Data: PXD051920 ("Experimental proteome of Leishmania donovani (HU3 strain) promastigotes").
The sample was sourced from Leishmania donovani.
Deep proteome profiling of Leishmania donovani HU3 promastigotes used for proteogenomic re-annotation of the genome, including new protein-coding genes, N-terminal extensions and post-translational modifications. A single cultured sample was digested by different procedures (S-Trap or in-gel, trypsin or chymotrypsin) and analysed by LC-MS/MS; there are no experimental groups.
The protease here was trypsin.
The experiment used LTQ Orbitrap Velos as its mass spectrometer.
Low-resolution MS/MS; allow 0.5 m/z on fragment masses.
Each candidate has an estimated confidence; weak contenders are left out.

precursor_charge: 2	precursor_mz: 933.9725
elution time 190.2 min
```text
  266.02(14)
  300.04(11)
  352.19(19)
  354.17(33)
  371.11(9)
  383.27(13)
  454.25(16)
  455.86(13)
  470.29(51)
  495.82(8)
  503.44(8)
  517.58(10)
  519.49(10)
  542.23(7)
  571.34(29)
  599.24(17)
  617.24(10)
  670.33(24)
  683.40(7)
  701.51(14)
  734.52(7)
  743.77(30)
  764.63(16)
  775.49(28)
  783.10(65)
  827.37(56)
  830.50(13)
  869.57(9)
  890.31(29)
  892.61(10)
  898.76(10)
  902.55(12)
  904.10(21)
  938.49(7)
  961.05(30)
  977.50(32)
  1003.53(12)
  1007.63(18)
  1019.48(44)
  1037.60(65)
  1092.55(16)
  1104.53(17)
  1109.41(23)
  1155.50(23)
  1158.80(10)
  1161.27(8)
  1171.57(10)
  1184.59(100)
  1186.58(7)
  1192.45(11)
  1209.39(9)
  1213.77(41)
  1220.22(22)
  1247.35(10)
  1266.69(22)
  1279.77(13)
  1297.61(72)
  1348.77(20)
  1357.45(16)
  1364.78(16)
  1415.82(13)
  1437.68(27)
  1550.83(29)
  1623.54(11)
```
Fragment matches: 775.49 is y7 | 890.31 is y8 | 1037.60 is y9 | 1184.59 is y10 | 1297.61 is y11 | 827.37 is y14^2 | 898.76 is y16^2 | 683.40 is b7 | 830.50 is b8 | 977.50 is b9 | 1092.55 is b10 | 1348.77 is b12 | 1550.83 is b14 | 1279.77 is y11-H2O | 542.23 is a6 | 519.49 is y5 or y9^2
Interpretation: AAAPC[Carbamidomethyl]VLFFDE[Methyl]LDSVAK, probability 0.85; other, probability 0.15
Theoretical neutral mass: 1865.9233 Da | Error: +3.8 ppm | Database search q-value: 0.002 | Observed mass: 1865.930 Da | Residues the ladder does not order: P4-V6, E11-L12, D13-S14, V15-K17